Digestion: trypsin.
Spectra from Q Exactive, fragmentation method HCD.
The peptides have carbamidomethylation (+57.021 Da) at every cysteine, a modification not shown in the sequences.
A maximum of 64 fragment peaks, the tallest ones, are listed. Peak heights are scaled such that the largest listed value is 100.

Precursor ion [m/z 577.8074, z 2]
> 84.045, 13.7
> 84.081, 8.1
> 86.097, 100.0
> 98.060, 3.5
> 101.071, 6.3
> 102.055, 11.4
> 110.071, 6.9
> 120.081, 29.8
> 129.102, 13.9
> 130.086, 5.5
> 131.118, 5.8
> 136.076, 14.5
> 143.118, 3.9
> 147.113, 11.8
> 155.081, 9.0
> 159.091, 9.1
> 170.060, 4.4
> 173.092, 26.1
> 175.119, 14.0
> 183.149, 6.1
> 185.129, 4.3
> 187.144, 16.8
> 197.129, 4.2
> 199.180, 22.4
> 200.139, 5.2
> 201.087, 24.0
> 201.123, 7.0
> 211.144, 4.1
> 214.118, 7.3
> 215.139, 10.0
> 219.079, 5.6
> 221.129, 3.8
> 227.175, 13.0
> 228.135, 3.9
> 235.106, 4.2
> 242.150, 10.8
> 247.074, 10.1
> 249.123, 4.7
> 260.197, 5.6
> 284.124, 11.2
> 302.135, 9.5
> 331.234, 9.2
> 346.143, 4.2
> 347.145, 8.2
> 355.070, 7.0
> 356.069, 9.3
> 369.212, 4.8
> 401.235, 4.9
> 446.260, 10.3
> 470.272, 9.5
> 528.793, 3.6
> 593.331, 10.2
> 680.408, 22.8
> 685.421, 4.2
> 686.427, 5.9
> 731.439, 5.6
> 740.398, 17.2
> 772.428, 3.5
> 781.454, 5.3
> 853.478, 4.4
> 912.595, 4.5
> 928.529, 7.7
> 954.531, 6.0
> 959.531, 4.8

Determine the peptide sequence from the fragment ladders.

Precursor: m/z 577.8074; charge: 2+; neutral mass: 1153.600 Da.

Start at 19.018 (water plus a proton) and follow the y series from the C-terminus:
y1 147.113: +128.095 = K
y2 260.197: +113.084 = L/I
y3 331.234: +71.037 = A
y4 446.260: +115.026 = a gap consistent with D
y5 593.331: +147.071 = F
y6 740.398: +147.067 = F
y7 853.478: +113.080 = L/I
y8 954.531: +101.053 = T
Step from the final y ion to the whole peptide (MH+): 200.08 = maybe A + E; order not shown

Start at 1.007 (a proton) and follow the b series from the N-terminus:
b2 201.087: +200.080 = maybe A + E; order not shown
b3 302.135: +101.048 = T

These steps get as far as <gap 200.080>TLFF<gap 115.026>ALK, leaving the gaps open. L stands for leucine or isoleucine, which have the same mass.

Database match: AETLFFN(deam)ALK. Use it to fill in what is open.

200.080 Da is AE, whose residues add up to 200.080.
115.026 Da is N(deam), whose residues add up to 115.027.
Its calculated mass is 1153.602 Da, and the precursor gives 1153.600.

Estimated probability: 99%
Peak annotations: 86.10 -> immonium L/I; 120.08 -> immonium F; 173.09 -> a2; 201.09 -> b2; 740.40 -> y6; 187.14 -> int(TL-CO); 129.10 -> y1-H2O; 84.05 -> immonium E-H2O; 147.11 -> y1; 102.06 -> immonium E; 284.12 -> b3-H2O; 446.26 -> y4; 593.33 -> y5; 215.14 -> int(TL); 302.14 -> b3; 331.23 -> y3; 84.08 -> immonium K-NH3; 954.53 -> y8; 260.20 -> y2; 130.09 -> y1-NH3; 853.48 -> y7; 185.13 -> int(AL); 197.13 -> int(TL-H2O)